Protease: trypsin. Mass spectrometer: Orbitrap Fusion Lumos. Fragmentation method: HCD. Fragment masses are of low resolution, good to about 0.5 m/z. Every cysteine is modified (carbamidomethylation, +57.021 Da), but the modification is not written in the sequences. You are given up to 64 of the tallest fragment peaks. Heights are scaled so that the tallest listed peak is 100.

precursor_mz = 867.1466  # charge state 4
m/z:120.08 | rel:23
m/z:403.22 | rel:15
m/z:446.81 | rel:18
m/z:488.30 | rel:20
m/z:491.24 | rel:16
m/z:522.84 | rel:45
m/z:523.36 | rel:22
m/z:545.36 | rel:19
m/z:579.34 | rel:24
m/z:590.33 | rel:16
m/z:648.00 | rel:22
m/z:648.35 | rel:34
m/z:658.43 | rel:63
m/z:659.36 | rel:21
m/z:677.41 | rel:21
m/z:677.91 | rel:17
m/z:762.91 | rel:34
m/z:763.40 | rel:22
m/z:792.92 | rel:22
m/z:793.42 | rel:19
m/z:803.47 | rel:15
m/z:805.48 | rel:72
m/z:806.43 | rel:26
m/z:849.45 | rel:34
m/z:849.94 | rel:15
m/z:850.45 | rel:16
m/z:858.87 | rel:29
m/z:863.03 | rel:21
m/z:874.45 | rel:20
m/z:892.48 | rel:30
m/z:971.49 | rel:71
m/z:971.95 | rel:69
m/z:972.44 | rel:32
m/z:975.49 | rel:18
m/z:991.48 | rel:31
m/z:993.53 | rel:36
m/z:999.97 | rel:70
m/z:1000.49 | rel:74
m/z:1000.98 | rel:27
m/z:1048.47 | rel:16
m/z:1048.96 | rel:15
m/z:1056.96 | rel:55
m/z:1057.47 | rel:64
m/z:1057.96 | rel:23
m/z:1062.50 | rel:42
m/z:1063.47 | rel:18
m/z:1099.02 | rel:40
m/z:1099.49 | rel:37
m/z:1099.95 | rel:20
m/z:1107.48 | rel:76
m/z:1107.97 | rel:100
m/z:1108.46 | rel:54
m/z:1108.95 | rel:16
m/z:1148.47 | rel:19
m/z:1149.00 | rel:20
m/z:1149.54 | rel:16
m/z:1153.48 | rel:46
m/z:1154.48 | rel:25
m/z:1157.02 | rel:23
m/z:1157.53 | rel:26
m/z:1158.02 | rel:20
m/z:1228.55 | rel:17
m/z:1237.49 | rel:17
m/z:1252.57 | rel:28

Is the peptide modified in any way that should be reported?
Yes, this peptide has oxidation on M18.

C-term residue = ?
Lysine, i.e. K.

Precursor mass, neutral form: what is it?
3464.557 Da, which is the difference m/z − 1.00728 multiplied by 4.

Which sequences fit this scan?
RGSDELFSTCVTNGPFIM[Oxidation]SSNSASAANGNDSKK (confident, 99%)

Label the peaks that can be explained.
y_6 (648.35), y_10 (991.48), y_11 (1062.50), y_12 (1149.54), y_16++ (792.92), y_17++ (849.45), y_19++ (971.49), y_19+++ (648.00), y_20++ (999.97), y_21++ (1057.47), y_22++ (1107.97), y_23++ (1157.53), y_25+++ (858.87), b_5 (545.36), b_6 (658.43), b_7 (805.48), b_7++ (403.22), b_8 (892.48), b_8++ (446.81), b_9 (993.53), b_10 (1153.48), b_11 (1252.57), b_12++ (677.41), b_14++ (762.91), b_8-H2O (874.45), b_9-H2O (975.49), precursor-H2O++++ (863.03), F immonium (120.08), b_6 13C (659.36), b_7 13C (806.43), y_11 13C (1063.47), b_10 13C (1154.48)

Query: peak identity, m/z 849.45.
m/z 849.45 corresponds to y_17++, i.e. the last 17 residues (IMSSNSASAANGNDSKK), charge 2+.